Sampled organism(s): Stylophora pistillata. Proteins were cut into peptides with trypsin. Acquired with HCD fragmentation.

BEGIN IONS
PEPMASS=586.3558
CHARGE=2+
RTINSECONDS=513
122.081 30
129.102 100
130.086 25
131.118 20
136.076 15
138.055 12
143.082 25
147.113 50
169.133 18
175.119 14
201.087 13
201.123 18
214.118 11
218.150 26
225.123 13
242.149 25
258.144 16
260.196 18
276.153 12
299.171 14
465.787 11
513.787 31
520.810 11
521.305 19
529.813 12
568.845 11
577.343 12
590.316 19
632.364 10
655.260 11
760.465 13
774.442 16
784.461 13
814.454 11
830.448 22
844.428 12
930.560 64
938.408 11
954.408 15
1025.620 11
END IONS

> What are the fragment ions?
y1-H2O+ (129.102) | y1-NH3+ (130.086) | y1+ (147.113) | b2-NH3+ (225.123) | b2+ (242.149) | y2-H2O+ (258.144) | y2+ (276.153) | b3+ (299.171) | y8++ (465.787) | y9-H2O++ (520.810) | y9-NH3++ (521.305) | y9++ (529.813) | prec-H2O++ (577.343) | y5+ (632.364) | y6+ (760.465) | y8+ (930.560)

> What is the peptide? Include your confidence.
LQGLKDKIEK, very high, 99%

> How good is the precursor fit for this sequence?
The calculated m/z comes out at 586.3559, for an error of -0.2 ppm.

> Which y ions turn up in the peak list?
y1, y2, y5, y6, y8 and y9.

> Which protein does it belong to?
Tropomyosin beta chain (TPM2, A0A2B4T0D7), residues 29 to 38.

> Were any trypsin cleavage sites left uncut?
2 found, after K5 and K7.